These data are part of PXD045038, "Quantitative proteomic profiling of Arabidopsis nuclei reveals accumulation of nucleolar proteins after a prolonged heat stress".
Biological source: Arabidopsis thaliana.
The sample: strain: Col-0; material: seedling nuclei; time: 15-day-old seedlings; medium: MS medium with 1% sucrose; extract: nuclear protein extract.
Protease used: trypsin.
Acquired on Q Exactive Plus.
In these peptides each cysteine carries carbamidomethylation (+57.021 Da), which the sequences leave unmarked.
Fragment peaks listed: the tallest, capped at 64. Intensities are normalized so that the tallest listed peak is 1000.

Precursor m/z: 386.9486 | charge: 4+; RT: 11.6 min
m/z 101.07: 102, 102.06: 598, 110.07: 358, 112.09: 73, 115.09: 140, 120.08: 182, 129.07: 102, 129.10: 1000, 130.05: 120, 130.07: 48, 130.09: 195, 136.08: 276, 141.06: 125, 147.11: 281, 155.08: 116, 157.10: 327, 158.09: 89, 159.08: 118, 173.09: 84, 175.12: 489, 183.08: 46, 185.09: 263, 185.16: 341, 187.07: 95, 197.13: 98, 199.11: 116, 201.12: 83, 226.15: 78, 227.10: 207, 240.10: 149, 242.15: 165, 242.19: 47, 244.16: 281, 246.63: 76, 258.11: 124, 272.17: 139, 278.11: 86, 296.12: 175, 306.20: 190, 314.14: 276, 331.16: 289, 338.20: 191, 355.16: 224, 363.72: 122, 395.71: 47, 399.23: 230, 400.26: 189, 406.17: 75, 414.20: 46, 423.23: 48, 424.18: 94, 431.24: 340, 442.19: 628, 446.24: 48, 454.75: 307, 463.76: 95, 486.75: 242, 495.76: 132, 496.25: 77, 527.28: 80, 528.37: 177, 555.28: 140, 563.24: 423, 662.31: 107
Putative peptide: SPEQIEADM(ox)KRPK
Probability correct: 99%
PTMs: oxidation on M9 | Calculated monoisotopic mass: 1543.7664 Da | Error: -0.7 ppm | Explained intensity: 56% | Cleavages seen: 11 of 12 | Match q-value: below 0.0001 | From protein: ATP-dependent Clp protease proteolytic subunit-related protein 4, chloroplastic (CLPR4, Q8LB10) | Species: Arabidopsis thaliana
Annotated peaks:
m/z 101.07: 102 immonium Q, 102.06: 598 immonium E, 110.07: 358 unassigned, 112.09: 73 immonium R-NH3, 115.09: 140 unassigned, 120.08: 182 unassigned, 129.07: 102 unassigned, 129.10: 1000 y1-H2O, 130.05: 120 unassigned, 130.07: 48 unassigned, 130.09: 195 y1-NH3, 136.08: 276 unassigned, 141.06: 125 unassigned, 147.11: 281 y1, 155.08: 116 unassigned, 157.10: 327 a2, 158.09: 89 unassigned, 159.08: 118 unassigned, 173.09: 84 unassigned, 175.12: 489 unassigned, 183.08: 46 unassigned, 185.09: 263 b2, 185.16: 341 unassigned, 187.07: 95 unassigned, 197.13: 98 unassigned, 199.11: 116 unassigned, 201.12: 83 unassigned, 226.15: 78 y2-H2O, 227.10: 207 unassigned, 240.10: 149 unassigned, 242.15: 165 unassigned, 242.19: 47 unassigned, 244.16: 281 y2, 246.63: 76 unassigned, 258.11: 124 unassigned, 272.17: 139 unassigned, 278.11: 86 unassigned, 296.12: 175 b3-H2O, 306.20: 190 y5-CH4SO^2, 314.14: 276 b3, 331.16: 289 unassigned, 338.20: 191 y5^2, 355.16: 224 int PEQ, 363.72: 122 y6-CH4SO^2, 395.71: 47 y6^2, 399.23: 230 y7-CH4SO^2, 400.26: 189 y3, 406.17: 75 unassigned, 414.20: 46 a4, 423.23: 48 unassigned, 424.18: 94 b4-H2O, 431.24: 340 y7^2, 442.19: 628 b4, 446.24: 48 unassigned, 454.75: 307 unassigned, 463.76: 95 y8-CH4SO^2, 486.75: 242 y8-H2O^2, 495.76: 132 y8^2, 496.25: 77 unassigned, 527.28: 80 a5, 528.37: 177 y4, 555.28: 140 b5, 563.24: 423 unassigned, 662.31: 107 unassigned